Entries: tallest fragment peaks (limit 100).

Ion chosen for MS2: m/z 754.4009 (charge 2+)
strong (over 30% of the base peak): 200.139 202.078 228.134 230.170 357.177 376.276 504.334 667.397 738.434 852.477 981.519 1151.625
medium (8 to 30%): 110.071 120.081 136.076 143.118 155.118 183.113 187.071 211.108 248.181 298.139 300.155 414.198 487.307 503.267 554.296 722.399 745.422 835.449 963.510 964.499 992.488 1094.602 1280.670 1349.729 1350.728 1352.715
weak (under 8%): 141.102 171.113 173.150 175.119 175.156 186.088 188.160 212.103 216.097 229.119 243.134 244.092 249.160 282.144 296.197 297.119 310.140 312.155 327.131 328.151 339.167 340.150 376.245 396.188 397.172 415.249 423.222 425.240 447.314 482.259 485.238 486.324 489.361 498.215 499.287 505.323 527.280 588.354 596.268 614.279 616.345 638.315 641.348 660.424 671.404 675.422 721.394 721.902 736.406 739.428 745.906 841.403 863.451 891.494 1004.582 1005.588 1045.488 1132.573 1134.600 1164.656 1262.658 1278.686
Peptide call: NLEGLENAYQK(+229.16) (confidence 99%)
Elemental formula: C63[13C]4H107N16[15N]O22; Monoisotopic mass: 1506.7881 Da; Precursor error: -0.6 ppm; Share of listed intensity explained: 67%; Bonds covered: 9 of 10
Labelled peaks: y1 at 376.276 | y2 at 504.334 | y3 at 667.397 | y4 at 738.434 | y5 at 852.477 | y6 at 981.519 | y7 at 1094.602 | y8 at 1151.625 | y9 at 1280.670 | b2 at 228.134 | b3 at 357.177 | b4 at 414.198 | b5 at 527.280 | b8 at 841.403 | y2-H2O at 486.324 | y2-NH3 at 487.307 | y5-NH3 at 835.449 | y6-H2O at 963.510 | y6-NH3 at 964.499 | y6-H2O^2 at 482.259 | y8-NH3 at 1134.600 | y9-H2O at 1262.658 | b2-NH3 at 211.108 | b3-H2O at 339.167 | b3-NH3 at 340.150 | b4-H2O at 396.188 | b4-NH3 at 397.172 | b6-H2O at 638.315 | a2 at 200.139 | a5 at 499.287 | internal GL-CO at 143.118 | internal GL at 171.113 | internal NA at 186.088 | internal EG at 187.071 | internal EN-CO at 216.097 | internal LE at 243.134 | internal EN at 244.092 | internal LEG-H2O at 282.144 | internal LEG at 300.155 | Y immonium at 136.076 | whole tag at 230.170

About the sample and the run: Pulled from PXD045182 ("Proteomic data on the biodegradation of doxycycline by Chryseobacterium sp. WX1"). Sample origin: Chryseobacterium sp. P567. Sample conditions: strain: WX1; material: cells; time: 24 h; medium: doxycycline degradation medium. Protein digestion was performed with trypsin. Instrument: Orbitrap Exploris 480; fragmentation: HCD.